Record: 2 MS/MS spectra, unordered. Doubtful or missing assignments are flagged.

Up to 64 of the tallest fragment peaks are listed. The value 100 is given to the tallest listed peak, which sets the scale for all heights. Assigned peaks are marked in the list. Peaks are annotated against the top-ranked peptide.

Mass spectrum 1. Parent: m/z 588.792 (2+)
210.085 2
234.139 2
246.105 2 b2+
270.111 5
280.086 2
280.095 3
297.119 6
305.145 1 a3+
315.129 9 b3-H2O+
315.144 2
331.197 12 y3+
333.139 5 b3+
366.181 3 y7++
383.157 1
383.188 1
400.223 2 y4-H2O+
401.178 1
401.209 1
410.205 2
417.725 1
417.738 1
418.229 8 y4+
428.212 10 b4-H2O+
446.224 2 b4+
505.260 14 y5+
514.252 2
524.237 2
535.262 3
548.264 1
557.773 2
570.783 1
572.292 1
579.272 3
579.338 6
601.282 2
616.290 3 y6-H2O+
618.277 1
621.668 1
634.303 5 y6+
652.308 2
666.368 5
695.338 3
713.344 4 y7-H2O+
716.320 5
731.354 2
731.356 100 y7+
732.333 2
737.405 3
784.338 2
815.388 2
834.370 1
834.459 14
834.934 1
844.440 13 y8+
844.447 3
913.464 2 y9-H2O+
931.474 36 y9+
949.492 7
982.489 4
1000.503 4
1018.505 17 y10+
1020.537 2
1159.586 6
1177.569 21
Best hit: [Carbamidomethyl]-TSSLPESSPSK
Reliability: 80%
Runners-up: another sequence or form (20%)
Neutral mass: 1175.569 Da

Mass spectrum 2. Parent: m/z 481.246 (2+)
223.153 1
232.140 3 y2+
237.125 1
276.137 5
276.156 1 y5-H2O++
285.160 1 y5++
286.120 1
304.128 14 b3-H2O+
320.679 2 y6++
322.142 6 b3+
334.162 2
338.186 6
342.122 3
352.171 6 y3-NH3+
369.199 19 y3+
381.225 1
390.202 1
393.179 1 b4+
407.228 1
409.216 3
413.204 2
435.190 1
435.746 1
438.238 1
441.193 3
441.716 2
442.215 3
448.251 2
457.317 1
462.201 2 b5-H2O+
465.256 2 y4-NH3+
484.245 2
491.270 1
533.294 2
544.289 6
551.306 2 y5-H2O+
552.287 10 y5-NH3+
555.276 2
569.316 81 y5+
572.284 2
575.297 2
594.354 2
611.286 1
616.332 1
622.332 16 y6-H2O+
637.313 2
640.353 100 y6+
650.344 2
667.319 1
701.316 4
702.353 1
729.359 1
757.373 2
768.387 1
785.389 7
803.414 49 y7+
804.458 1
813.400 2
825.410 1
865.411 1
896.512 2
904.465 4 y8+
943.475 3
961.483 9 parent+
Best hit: GTYASLHGR
Reliability: 99%
Runners-up: none close
Monoisotopic mass: 960.4777 Da | Matched intensity: 78% | Backbone bonds with an ion: 6 of 8 | Neutral mass: 960.477 Da

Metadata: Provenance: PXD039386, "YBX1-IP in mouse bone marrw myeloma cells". Sample source (organism): Mus musculus. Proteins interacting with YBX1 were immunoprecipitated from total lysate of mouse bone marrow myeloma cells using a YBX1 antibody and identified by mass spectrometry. The sample: material: bone marrow myeloma cells; treatment: immunoprecipitation with anti-YBX1 antibody; extract: YBX1 immunoprecipitate, in-gel trypsin digest. Proteins were cut into peptides with trypsin. Fragment spectra were generated by CID and measured on Q Exactive HF.